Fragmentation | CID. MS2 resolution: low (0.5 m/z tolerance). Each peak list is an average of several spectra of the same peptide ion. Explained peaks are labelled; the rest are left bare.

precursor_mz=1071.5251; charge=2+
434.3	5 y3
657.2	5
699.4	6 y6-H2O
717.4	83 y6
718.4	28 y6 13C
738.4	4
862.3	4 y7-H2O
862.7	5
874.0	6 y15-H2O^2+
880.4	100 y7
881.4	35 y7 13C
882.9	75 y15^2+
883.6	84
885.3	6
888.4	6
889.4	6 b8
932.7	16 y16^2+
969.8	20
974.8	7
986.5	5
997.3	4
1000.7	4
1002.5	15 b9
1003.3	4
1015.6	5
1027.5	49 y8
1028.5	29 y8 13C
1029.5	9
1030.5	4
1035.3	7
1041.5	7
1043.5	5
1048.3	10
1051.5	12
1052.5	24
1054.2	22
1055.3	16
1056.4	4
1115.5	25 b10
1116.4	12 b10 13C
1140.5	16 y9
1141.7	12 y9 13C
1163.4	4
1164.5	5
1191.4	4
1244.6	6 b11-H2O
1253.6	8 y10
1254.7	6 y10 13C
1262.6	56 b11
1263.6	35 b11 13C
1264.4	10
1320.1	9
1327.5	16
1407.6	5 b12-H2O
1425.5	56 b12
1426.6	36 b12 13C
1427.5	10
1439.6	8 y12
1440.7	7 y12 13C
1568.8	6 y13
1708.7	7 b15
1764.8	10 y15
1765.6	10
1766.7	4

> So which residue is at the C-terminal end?
Lysine, written K.

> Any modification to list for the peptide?
Modifications to report: none.

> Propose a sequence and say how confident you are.
DYVPVEGELLFYPGETWK - 99%

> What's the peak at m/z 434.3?
Identity of m/z 434.3: y3 - the last 3 residues (TWK), charge 1+.